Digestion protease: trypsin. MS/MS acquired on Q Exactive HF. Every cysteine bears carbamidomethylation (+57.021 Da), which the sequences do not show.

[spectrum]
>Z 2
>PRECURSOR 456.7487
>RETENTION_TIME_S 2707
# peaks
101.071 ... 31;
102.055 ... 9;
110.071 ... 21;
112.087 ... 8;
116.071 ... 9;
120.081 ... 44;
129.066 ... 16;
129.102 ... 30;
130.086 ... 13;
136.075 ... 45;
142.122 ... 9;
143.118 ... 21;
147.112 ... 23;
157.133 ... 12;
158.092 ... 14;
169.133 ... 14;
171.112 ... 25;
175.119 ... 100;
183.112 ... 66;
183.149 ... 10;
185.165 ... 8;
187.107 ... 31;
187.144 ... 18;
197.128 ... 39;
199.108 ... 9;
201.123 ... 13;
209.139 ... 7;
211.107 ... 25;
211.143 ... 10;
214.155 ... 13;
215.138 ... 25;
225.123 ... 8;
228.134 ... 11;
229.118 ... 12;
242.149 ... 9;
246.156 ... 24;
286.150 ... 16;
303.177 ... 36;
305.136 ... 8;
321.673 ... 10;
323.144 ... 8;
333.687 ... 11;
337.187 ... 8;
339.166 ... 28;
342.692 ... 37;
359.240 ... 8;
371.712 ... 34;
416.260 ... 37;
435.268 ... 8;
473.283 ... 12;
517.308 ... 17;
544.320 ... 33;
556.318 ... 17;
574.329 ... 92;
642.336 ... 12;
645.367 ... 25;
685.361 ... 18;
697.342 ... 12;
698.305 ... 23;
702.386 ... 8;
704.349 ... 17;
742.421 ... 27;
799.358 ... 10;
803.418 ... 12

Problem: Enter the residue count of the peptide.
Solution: 8 amino acid residues.

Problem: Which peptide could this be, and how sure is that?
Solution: [Gln->pyro-Glu]-QVQGTLQR (confidence 99%)

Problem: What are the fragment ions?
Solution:
- 175.119: y1
- 574.329: y5
- 183.112: a2
- 416.260: y3
- 342.692: y6-18^2
- 303.177: y2
- 101.071: Q immonium
- 339.166: b3
- 211.107: b2
- 685.361: y6-17
- 517.308: y4
- 556.318: y5-18
- 286.150: y2-17
- 158.092: y1-17
- 702.386: y6
- 112.087: R-17 immonium